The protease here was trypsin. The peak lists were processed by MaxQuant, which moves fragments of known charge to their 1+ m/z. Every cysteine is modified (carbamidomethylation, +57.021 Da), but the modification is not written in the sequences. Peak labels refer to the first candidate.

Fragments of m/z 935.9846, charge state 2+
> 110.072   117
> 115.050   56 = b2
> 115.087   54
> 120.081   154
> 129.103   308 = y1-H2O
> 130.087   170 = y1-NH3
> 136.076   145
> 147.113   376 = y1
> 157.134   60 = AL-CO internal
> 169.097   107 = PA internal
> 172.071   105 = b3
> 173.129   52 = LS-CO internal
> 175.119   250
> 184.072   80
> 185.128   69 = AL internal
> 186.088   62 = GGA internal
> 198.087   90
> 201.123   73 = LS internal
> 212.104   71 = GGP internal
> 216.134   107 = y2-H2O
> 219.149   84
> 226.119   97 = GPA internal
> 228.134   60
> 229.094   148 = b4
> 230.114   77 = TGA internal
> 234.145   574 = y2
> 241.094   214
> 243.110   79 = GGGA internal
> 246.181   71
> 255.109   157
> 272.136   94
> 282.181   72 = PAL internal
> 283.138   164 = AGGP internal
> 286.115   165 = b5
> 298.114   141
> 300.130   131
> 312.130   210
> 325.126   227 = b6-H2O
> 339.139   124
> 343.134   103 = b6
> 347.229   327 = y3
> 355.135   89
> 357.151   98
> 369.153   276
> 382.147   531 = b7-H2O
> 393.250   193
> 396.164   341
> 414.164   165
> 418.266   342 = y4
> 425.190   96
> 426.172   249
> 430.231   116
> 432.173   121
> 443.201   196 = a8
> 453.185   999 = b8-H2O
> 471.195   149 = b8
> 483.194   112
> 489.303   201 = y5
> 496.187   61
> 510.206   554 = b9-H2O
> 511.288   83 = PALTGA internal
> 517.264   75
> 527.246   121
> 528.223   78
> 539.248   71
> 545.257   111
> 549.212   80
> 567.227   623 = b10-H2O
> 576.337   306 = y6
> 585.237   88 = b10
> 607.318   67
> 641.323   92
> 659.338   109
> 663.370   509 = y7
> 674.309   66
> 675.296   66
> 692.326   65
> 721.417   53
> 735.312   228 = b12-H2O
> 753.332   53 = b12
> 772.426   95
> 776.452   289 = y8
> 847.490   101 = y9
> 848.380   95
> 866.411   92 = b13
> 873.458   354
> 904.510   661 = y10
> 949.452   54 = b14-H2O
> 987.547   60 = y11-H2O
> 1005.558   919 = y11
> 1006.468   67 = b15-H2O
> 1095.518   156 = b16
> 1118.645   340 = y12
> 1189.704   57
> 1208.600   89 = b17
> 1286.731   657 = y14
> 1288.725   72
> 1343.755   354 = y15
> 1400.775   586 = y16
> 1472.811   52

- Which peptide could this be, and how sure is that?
  GGGGGGGAGGPALTGALSSAALSK
Match probability: 99%

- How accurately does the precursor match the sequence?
  From the calculated m/z, 935.9845, an error of +0.1 ppm follows.